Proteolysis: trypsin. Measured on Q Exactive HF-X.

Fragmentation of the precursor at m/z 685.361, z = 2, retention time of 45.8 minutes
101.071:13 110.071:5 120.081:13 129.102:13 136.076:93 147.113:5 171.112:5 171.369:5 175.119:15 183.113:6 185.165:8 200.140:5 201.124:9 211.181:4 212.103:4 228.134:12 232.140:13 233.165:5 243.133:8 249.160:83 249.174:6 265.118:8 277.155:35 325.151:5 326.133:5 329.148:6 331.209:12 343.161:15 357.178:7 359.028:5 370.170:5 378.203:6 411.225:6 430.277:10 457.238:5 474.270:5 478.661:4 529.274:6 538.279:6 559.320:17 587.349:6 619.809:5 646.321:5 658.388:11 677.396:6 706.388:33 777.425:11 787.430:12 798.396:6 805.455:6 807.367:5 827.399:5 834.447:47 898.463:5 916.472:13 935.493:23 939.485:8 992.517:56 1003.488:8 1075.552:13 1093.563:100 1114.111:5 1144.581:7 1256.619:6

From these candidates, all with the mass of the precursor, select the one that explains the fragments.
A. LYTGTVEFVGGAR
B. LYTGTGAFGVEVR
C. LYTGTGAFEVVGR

Answer C: LYTGTGAFEVVGR.

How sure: 0.99
Assignments: 120.081 immonium F | 136.076 immonium Y | 175.119 y1 | 232.140 y2 | 249.160 a2 | 265.118 int. YT | 277.155 b2 | 331.209 y3 | 378.203 b3 | 430.277 y4 | 538.279 y11-H2O^2+ | 559.320 y5 | 619.809 y12-H2O^2+ | 646.321 b7-H2O | 706.388 y6 | 777.425 y7 | 834.447 y8 | 935.493 y9 | 992.517 y10 | 1075.552 y11-H2O | 1093.563 y11 | 1256.619 y12
Apparently also in the isolation window: LNDLEEALQQAK (2+, m/z 686.36): 147.113 y1 | 228.134 b2 | 343.161 b3 | 474.270 y4 | 587.349 y5 | 658.388 y6 | 787.430 y7 | 916.472 y8 | 1144.581 y10